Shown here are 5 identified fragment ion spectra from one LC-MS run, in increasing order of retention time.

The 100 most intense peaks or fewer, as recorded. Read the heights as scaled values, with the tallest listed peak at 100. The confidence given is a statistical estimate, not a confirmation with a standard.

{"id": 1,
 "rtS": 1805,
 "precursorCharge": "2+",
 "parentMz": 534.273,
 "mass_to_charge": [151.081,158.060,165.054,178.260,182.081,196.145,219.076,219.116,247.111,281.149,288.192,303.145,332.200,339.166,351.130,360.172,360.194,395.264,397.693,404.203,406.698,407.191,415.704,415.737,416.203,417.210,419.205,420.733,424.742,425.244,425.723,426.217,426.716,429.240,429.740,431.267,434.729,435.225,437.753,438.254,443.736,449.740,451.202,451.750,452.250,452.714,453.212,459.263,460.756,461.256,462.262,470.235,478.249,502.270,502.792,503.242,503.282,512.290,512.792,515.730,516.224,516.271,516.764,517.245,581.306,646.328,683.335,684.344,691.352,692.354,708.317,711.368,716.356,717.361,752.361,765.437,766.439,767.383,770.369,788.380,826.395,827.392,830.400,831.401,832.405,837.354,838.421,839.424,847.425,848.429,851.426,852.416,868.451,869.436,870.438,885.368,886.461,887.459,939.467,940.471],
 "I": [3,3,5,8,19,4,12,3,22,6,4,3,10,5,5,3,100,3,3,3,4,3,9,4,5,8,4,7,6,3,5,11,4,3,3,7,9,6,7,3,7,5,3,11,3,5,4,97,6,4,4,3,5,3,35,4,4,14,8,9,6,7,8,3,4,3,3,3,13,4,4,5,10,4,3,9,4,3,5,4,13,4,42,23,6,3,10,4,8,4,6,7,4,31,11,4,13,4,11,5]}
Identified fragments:
182.081	y(1) +Y
281.149	y(2) +V
711.368	y(6)
826.395	y(7) +D
939.467	y(8) +L
470.235	y(8)++
886.461	b(8)
443.736	b(8)++
339.166	b(3)-H2O
581.306	b(5)-H2O
683.335	b(6)-NH3
770.369	b(7)-NH3
868.451	b(8)-H2O
869.436	b(8)-NH3
434.729	b(8)-H2O++
827.392	y(7) M+1
870.438	b(8)-NH3 M+1
887.459	b(8) M+1
940.471	y(8) M+1
Hits: {"QLDNKTSVY": "99%"}
Chemical formula: C46H74N12O17
Calculated mass: 1066.5295 Da
Cleavages seen: 5 of 8
Neutral mass: 1066.531 Da

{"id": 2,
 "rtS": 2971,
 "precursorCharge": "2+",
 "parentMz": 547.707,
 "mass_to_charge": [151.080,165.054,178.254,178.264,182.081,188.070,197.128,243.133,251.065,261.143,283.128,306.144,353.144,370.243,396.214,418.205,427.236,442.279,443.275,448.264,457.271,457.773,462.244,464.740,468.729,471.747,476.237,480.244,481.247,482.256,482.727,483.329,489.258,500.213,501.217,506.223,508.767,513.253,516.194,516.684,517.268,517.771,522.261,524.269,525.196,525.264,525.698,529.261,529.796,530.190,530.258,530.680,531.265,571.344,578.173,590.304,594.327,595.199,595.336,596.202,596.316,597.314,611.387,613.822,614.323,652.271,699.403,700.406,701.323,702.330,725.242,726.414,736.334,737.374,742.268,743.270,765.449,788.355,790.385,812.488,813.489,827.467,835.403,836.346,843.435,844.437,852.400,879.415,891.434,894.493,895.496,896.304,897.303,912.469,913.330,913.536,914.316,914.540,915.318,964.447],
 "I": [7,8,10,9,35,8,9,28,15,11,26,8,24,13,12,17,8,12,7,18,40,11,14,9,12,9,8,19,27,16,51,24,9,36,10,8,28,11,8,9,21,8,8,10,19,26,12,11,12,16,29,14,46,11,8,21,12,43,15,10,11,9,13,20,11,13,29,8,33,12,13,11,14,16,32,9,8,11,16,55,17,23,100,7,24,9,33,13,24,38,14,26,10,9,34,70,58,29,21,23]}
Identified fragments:
182.081	y(1) +Y
353.144	y(3) +GN
500.213	y(4) +F
595.199	b(5)
742.268	b(6) +F
913.330	b(8) +GN
914.316	y(8)-NH3
578.173	b(5)-NH3
725.242	b(6)-NH3
896.304	b(8)-NH3
501.217	y(4) M+1
596.202	b(5) M+1
743.270	b(6) M+1
897.303	b(8)-NH3 M+1
915.318	y(8)-NH3 M+1
Hits: {"YSDDNFGNY": "98%"}
Chemical formula: C48H59N11O19
Calculated mass: 1093.3989 Da
Cleavages seen: 3 of 8
Neutral mass: 1093.399 Da
Probable second peptide in the scan: VTEKLQLTY (2+), giving y(2) 283.128, y(3) 396.214, y(4) 524.269, b(5) 571.344, b(6) 699.403, y(6) 765.449, b(7) 812.488, y(7) 894.493, b(8) 913.536

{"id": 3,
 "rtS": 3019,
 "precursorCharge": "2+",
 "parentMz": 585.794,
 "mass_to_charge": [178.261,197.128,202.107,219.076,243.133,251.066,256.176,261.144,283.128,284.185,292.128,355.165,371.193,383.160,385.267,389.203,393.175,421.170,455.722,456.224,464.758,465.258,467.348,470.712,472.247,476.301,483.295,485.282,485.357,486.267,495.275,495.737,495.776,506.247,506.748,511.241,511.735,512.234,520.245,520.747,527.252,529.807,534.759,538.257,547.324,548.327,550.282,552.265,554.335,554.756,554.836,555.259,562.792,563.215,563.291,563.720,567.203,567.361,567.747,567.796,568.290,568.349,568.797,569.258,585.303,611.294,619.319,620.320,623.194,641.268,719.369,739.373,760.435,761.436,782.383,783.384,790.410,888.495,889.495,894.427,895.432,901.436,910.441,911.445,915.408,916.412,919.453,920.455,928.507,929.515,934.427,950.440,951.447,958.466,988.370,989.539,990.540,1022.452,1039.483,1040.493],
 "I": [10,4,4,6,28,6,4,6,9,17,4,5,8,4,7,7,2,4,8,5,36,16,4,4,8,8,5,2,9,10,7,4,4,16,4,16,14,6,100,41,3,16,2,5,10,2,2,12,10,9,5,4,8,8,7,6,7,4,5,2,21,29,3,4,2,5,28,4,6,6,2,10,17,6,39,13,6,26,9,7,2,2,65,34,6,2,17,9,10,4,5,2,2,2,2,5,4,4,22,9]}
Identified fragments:
261.144	y(2) +EL
389.203	y(3) +Q
552.265	y(4) +Y
915.408	y(7) +SEF
256.176	b(2) +VR
472.247	b(4) +SE
619.319	b(5) +F
782.383	b(6) +Y
910.441	b(7) +Q
455.722	b(7)++
1039.483	b(8) +E
520.245	b(8)++
243.133	y(2)-H2O
371.193	y(3)-H2O
527.252	y(8)-H2O++
1022.452	b(8)-NH3
511.241	b(8)-H2O++
511.735	b(8)-NH3++
292.128	internal YQ
421.170	internal YQE
456.224	b(7)++ M+1
512.234	b(8)-NH3++ M+1
520.747	b(8)++ M+1
620.320	b(5) M+1
783.384	b(6) M+1
911.445	b(7) M+1
916.412	y(7) M+1
1040.493	b(8) M+1
Hits: {"VRSEFYQEL": "99%"}
Chemical formula: C53H79N13O17
Calculated mass: 1169.5717 Da
Cleavages seen: 6 of 8
Neutral mass: 1169.573 Da

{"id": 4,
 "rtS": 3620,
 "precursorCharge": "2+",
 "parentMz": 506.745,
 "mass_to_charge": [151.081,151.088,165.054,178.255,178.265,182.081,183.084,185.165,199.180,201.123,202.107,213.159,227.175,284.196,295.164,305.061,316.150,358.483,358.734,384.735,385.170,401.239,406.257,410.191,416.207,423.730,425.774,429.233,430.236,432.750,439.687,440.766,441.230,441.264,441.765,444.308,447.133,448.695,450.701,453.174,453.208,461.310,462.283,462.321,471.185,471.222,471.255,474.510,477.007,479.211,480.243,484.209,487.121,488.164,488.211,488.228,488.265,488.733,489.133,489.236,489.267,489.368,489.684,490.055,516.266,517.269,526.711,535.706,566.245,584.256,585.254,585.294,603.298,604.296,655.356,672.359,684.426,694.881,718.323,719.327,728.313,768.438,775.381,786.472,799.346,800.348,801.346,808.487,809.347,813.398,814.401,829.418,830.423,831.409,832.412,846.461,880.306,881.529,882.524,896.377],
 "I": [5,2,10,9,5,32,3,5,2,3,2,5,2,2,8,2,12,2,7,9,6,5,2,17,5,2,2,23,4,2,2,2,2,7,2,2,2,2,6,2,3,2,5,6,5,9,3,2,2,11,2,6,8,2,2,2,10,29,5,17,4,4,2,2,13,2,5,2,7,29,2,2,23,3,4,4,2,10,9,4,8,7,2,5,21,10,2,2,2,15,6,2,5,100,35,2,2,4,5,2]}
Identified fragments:
182.081	y(1) +Y
295.164	y(2) +L
410.191	y(3) +D
584.256	y(5) +SS
201.123	b(2) +IS
316.150	b(3) +D
429.233	b(4) +L
516.266	b(5) +S
603.298	b(6) +S
718.323	b(7) +D
831.409	b(8) +L
479.211	y(4)-H2O
566.245	y(5)-H2O
813.398	b(8)-H2O
401.239	a(4)
183.084	y(1) M+1
430.236	b(4) M+1
517.269	b(5) M+1
604.296	b(6) M+1
719.327	b(7) M+1
814.401	b(8)-H2O M+1
832.412	b(8) M+1
Hits: {"ISDLSSDLY": "99%"}
Chemical formula: C44H69N9O18
Calculated mass: 1011.4761 Da
Cleavages seen: 7 of 8
Neutral mass: 1011.475 Da

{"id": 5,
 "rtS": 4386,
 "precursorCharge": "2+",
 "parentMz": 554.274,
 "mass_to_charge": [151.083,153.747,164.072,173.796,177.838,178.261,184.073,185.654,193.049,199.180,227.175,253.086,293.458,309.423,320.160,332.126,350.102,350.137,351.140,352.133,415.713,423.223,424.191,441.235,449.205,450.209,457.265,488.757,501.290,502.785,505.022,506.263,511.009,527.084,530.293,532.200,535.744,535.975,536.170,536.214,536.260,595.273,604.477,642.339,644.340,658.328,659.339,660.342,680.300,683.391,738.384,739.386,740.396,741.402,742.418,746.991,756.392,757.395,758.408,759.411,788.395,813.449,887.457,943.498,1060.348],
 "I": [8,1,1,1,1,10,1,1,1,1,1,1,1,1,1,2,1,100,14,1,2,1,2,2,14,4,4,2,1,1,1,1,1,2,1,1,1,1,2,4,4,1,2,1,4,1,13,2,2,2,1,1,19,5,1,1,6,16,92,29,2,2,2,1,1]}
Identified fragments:
350.137	y(3) +CEV
320.160	b(3) +YVG
449.205	b(4) +E
659.339	b(6) +PL
758.408	b(7) +V
332.126	y(3)-H2O
740.396	b(7)-H2O
351.140	y(3) M+1
450.209	b(4) M+1
660.342	b(6) M+1
741.402	b(7)-H2O M+1
759.411	b(7) M+1
Hits: {"YVGEPLVCEV": "90%"}
Chemical formula: C50H78N10O16S
Calculated mass: 1106.5318 Da
Cleavages seen: 4 of 9
Neutral mass: 1106.533 Da

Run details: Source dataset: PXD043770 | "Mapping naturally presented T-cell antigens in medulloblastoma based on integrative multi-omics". The sample was prepared from Homo sapiens. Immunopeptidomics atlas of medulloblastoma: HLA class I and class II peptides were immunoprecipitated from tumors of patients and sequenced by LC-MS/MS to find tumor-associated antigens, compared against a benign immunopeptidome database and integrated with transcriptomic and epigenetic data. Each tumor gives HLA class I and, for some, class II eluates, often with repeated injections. Recorded for this sample: material: brain tumor tissue; clinical group: medulloblastoma; extract: HLA class I immunoprecipitation (W6/32). No protease digestion was performed before the peptides were measured. Fragmentation: CID; instrument: Orbitrap Fusion Lumos.